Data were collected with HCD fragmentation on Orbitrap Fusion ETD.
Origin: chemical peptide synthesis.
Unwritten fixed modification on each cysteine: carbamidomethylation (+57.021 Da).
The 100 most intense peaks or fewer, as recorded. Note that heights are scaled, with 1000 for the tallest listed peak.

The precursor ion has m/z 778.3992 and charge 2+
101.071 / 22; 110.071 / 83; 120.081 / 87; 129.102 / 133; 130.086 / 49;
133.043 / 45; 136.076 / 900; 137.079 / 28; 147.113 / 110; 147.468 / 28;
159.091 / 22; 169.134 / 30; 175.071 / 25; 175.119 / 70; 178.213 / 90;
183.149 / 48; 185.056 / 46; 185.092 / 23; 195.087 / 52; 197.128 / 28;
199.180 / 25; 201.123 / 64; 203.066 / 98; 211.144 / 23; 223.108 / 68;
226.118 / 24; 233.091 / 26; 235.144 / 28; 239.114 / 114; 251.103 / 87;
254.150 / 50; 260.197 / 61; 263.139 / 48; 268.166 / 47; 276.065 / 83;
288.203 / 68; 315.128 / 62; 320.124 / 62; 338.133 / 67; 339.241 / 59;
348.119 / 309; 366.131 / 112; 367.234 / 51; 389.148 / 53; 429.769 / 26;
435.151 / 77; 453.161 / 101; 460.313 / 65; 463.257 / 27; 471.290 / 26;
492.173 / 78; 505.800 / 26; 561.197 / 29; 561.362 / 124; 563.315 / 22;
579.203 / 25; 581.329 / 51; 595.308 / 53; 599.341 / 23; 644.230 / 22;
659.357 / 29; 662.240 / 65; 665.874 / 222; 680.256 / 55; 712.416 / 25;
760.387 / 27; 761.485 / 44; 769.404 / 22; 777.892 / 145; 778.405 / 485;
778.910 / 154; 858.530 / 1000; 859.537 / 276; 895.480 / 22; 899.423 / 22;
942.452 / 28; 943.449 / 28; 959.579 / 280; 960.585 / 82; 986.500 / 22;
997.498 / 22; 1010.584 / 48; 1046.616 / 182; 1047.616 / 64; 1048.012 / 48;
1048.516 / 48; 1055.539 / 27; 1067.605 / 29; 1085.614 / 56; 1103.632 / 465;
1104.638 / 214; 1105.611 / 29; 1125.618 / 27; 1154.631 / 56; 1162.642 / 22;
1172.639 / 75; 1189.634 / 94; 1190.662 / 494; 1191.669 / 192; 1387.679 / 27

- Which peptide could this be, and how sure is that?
  #1 DSYSGSTPSITSLIK, near certain, 99%

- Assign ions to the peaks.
  858.530,y8
136.076,immonium Y
1190.662,y12
778.405,parent 2+
1103.632,y11
348.119,b3-H2O
959.579,y9
859.537,y8 13C
1104.638,y11 13C
1191.669,y12 13C
1046.616,y10
778.910,parent 2+ 13C
129.102,y1-H2O
561.362,y5
366.131,b3
147.113,y1
453.161,b4
203.066,b2
251.103,int(SY)
960.585,y9 13C
492.173,b5-H2O
435.151,b4-H2O
223.108,int(SY-CO)
338.133,a3
460.313,y4
201.123,int(SI)
1047.616,y10 13C
260.197,y2
1085.614,y11-H2O
680.256,b7-H2O
130.086,y1-NH3
185.056,b2-H2O
761.485,y7
137.079,immonium Y 13C
233.091,int(SY-H2O)
429.769,y8 2+
471.290,y9-H2O 2+
175.071,a2
579.203,b6-H2O
599.341,int(PSITSL)
185.092,int(PS)

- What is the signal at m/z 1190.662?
  Peak m/z 1190.662 -> y12: the last 12 residues (SGSTPSITSLIK), charge 1+.

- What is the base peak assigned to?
  m/z 858.530 is y8: the last 8 residues (PSITSLIK), charge 1+.